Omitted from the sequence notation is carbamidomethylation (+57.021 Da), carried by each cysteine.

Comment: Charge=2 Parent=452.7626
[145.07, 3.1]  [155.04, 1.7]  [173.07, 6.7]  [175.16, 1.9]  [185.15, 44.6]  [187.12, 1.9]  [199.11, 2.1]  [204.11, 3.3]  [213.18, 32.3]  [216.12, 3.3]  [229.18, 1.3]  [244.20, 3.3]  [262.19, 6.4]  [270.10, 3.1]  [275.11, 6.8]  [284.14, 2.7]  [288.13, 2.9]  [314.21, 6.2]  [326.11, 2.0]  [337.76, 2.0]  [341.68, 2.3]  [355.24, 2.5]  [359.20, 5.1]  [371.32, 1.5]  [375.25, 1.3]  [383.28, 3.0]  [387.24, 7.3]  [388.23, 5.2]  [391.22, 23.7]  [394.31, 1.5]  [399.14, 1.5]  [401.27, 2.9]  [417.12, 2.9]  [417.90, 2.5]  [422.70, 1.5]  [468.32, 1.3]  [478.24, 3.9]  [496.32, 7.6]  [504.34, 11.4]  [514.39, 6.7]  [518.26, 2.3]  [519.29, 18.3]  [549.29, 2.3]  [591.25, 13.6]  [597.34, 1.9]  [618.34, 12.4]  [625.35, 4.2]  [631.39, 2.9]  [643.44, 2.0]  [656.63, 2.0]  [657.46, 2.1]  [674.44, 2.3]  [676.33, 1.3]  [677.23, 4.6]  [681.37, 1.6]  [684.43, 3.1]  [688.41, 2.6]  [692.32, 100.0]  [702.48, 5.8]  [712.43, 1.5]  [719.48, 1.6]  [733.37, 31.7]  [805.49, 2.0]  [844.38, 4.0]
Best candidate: VITSIESR, 99%
Modifications: none
Chemical formula: C38H69N11O14
Calculated monoisotopic mass: 903.5025 Da
Mass error: +8.9 ppm
Share of listed intensity explained: 59%
Bond coverage: 7 of 7
Measured neutral mass: 903.511 Da
Assigned peaks: 692.32 is y6, 185.15 is a2, 213.18 is b2, 391.22 is y3, 591.25 is y5, 504.34 is y4, 496.32 is b5-H2O, 514.39 is b5, 262.19 is y2, 314.21 is b3, 625.35 is b6-H2O, 383.28 is b4-H2O, 401.27 is b4, 674.44 is y6-H2O, 643.44 is b6, 805.49 is y7, 175.16 is y1, 712.43 is b7-H2O

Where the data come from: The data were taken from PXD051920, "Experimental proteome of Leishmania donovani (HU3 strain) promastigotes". The sample analysed here came from Leishmania donovani. Recorded for this sample: strain: HU3; material: promastigote cells; time: mid-logarithmic growth phase; medium: RPMI with 10% fetal bovine serum and hemin. The peptides come from proteins digested with trypsin. Mass spectrometer used: LTQ Orbitrap Velos. Expect fragment mass errors of up to 0.5 m/z.